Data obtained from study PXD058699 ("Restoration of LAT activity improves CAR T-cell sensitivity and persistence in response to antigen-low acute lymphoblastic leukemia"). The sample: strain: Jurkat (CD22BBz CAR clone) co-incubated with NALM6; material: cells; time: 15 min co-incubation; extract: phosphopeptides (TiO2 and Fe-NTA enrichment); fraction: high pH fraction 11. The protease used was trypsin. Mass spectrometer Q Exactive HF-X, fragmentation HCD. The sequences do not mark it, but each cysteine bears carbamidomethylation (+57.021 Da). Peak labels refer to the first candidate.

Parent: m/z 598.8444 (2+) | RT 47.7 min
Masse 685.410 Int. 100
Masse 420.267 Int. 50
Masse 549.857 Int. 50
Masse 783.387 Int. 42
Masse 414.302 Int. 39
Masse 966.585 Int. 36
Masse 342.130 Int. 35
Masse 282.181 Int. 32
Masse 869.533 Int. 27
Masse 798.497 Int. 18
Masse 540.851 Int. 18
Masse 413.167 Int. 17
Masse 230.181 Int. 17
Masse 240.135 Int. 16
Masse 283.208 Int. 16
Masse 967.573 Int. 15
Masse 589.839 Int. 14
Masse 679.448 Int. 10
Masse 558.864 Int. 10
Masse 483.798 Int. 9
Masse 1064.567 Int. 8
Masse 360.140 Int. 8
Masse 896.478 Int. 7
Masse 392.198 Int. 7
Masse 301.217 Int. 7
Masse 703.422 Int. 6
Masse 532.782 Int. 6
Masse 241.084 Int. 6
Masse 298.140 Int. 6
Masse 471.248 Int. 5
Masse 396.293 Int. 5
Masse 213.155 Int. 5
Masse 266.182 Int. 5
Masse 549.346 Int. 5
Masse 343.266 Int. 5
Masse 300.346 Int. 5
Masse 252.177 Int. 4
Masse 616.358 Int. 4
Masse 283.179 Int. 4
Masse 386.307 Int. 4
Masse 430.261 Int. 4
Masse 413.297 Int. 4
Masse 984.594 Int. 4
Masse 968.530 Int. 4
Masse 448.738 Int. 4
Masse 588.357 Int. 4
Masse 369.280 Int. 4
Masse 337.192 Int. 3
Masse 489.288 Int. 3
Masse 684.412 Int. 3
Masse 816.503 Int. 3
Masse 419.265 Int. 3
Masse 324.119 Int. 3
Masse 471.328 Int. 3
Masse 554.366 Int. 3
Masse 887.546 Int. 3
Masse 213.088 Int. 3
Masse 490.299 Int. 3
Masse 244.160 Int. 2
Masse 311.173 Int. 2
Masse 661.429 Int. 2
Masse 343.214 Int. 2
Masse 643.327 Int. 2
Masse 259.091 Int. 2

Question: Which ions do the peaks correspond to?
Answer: 252.177 -> y2 | 420.267 -> y4 | 783.387 -> y7 | 392.198 -> y7++ | 896.478 -> y8 | 448.738 -> y8++ | 1064.567 -> y10 | 532.782 -> y10++ | 230.181 -> b2 | 301.217 -> b3 | 414.302 -> b4 | 489.288 -> y5-H3PO4 | 588.357 -> y6-H3PO4 | 685.410 -> y7-H3PO4 | 798.497 -> y8-H3PO4 | 869.533 -> y9-H3PO4 | 966.585 -> y10-H3PO4 | 483.798 -> y10-H3PO4++ | 213.155 -> b2-NH3 | 283.208 -> b3-H2O | 396.293 -> b4-H2O | 679.448 -> b7-H3PO4 | 386.307 -> a4 | 549.857 -> parent-H3PO4++ | 589.839 -> parent-H2O++ | 240.135 -> int(PAA) | 282.181 -> int(PAL)

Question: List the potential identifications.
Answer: K[+4.0251]PALPVS[+79.9663]PAAR[+6.0201] [secure]

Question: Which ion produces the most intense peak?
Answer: m/z 685.410 is identified as y7-H3PO4, representing the last 7 residues (PVSPAAR), charge 1+ after loss of phosphoric acid.

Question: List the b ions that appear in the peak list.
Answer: b2, b3 and b4.

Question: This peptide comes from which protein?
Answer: Kanadaptin (SLC4A1AP, Q9BWU0), residues 22 to 32.

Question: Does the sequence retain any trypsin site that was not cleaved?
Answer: Missed sites: 0.